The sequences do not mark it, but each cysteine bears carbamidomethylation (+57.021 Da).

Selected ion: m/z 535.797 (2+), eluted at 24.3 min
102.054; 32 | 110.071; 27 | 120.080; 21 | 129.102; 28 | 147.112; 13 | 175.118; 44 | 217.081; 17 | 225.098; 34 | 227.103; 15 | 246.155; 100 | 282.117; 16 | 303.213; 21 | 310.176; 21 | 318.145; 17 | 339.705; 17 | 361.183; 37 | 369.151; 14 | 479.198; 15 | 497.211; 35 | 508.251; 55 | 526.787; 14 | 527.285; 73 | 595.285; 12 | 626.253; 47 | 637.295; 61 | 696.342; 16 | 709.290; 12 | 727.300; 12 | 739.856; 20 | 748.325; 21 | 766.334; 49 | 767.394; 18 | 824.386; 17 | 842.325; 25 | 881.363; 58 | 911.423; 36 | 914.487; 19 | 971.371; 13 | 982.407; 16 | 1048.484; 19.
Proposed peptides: {"RLATVHMSR": "90%"}
Matched intensity: 17% | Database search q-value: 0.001 | From protein: Putative lipid scramblase CLPTM1 (CLPTM1, O96005) | Residues: 187-195 | Taxon: Homo sapiens | Order taken from the database: L2-H6, M7-S8
Interpreted peaks:
102.054; 32 [none] | 110.071; 27 [imm H] | 120.080; 21 [none] | 129.102; 28 [none] | 147.112; 13 [none] | 175.118; 44 [y1] | 217.081; 17 [none] | 225.098; 34 [none] | 227.103; 15 [none] | 246.155; 100 [none] | 282.117; 16 [none] | 303.213; 21 [none] | 310.176; 21 [none] | 318.145; 17 [none] | 339.705; 17 [b6++] | 361.183; 37 [none] | 369.151; 14 [none] | 479.198; 15 [none] | 497.211; 35 [none] | 508.251; 55 [none] | 526.787; 14 [p-H2O++] | 527.285; 73 [p-NH3++] | 595.285; 12 [none] | 626.253; 47 [none] | 637.295; 61 [none] | 696.342; 16 [none] | 709.290; 12 [none] | 727.300; 12 [none] | 739.856; 20 [none] | 748.325; 21 [none] | 766.334; 49 [none] | 767.394; 18 [none] | 824.386; 17 [none] | 842.325; 25 [none] | 881.363; 58 [none] | 911.423; 36 [none] | 914.487; 19 [y8] | 971.371; 13 [none] | 982.407; 16 [none] | 1048.484; 19 [none].

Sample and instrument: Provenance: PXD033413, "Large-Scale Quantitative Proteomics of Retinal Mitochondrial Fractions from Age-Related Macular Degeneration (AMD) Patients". Sample organism: Homo sapiens. Experimental condition: material: retinal pigment epithelium, organelle-enriched fraction; clinical group: early AMD (Minnesota Grading System stage 2). The proteins underwent trypsin digestion. What were the spectra measured on? Orbitrap Fusion Lumos.